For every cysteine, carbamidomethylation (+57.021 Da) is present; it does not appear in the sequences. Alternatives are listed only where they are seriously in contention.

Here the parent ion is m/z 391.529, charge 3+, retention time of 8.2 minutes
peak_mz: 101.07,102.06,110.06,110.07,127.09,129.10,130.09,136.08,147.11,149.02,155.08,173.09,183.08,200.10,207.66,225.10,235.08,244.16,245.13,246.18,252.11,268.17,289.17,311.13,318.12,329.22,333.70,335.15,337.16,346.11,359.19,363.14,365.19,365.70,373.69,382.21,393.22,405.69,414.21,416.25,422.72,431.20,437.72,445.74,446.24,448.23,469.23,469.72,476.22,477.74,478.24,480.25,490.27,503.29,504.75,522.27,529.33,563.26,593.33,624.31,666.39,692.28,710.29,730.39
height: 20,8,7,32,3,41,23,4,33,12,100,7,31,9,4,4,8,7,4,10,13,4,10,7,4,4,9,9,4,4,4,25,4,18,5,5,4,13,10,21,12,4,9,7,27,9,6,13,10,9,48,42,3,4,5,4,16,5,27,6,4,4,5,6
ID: EAQNHISM(ox)VK
Conf.: very strong
Modified residues: oxidation on M8; Elemental formula: C48H81N15O17S; Intensity explained: 55%; Backbone bonds with an ion: 8 of 9; Neutral mass: 1171.565 Da; Order taken from the database: A2-Q3
Ion assignments: 101.07 = Q immonium, 102.06 = a1+, 110.07 = H immonium, 129.10 = y1-H2O+, 130.09 = y1-NH3+, 147.11 = y1+, 173.09 = a2+, 183.08 = b2-H2O+, 246.18 = y2+, 311.13 = b3-H2O+, 329.22 = y3-CH4SO+, 333.70 = y6-CH4SO++, 365.19 = int. NHI, 365.70 = y6++, 393.22 = y3+, 414.21 = y7-NH3++, 416.25 = y4-CH4SO+, 422.72 = y7++, 477.74 = y8-H2O++, 478.24 = y8-NH3++, 480.25 = y4+, 490.27 = y9-CH4SO++, 522.27 = y9++, 529.33 = y5-CH4SO+, 593.33 = y5+, 666.39 = y6-CH4SO+, 730.39 = y6+

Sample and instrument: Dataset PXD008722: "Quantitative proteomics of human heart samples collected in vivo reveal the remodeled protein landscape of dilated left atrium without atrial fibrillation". The sample is from Homo sapiens. The sample: material: right atrium biopsy; clinical group: mitral valve regurgitation; fraction: 2. The digest was prepared with trypsin. The measurements used Q Exactive as the mass spectrometer and HCD for fragmentation.